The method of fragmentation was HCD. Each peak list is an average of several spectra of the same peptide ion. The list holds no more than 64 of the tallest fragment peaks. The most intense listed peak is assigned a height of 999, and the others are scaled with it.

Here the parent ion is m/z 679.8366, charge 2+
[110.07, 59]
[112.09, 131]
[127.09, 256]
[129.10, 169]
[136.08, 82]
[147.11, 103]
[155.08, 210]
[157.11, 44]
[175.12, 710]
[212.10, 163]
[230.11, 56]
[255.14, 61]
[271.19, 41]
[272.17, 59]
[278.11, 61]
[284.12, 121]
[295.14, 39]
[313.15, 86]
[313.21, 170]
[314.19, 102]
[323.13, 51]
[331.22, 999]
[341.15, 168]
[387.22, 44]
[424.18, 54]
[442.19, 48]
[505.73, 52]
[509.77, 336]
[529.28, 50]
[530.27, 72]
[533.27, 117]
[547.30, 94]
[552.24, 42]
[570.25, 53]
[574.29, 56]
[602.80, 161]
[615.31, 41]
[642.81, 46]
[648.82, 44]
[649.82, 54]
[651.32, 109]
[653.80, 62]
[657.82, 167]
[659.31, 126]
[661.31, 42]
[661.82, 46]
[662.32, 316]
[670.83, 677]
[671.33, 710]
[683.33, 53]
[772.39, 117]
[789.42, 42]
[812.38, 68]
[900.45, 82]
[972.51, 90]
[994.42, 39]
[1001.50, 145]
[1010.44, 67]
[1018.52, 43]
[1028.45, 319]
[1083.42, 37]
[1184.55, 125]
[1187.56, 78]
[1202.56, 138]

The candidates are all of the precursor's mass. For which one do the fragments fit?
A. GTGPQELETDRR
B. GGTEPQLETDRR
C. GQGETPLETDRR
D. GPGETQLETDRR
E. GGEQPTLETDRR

Pick D, GPGETQLETDRR.

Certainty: confident
Peak assignments:
- 112.09: immonium R-NH3
- 127.09: a2
- 155.08: b2
- 157.11: y1-H2O
- 175.12: y1
- 212.10: b3
- 230.11: int. TQ
- 284.12: int. PGE
- 313.15: a4
- 313.21: y2-H2O
- 314.19: y2-NH3
- 323.13: b4-H2O
- 331.22: y2
- 341.15: b4
- 424.18: b5-H2O
- 442.19: b5
- 509.77: y8++
- 529.28: y4-H2O
- 530.27: y4-NH3
- 547.30: y4
- 552.24: b6-H2O
- 570.25: b6
- 574.29: y9++
- 602.80: y10++
- 642.81: y11-NH3++
- 651.32: y11++
- 659.31: y5-NH3
- 670.83: precursor-H2O++
- 671.33: precursor-NH3++
- 683.33: b7
- 772.39: y6-NH3
- 789.42: y6
- 812.38: b8
- 900.45: y7-NH3
- 1001.50: y8-NH3
- 1010.44: b10-H2O
- 1018.52: y8
- 1028.45: b10
- 1184.55: b11
- 1187.56: y10-NH3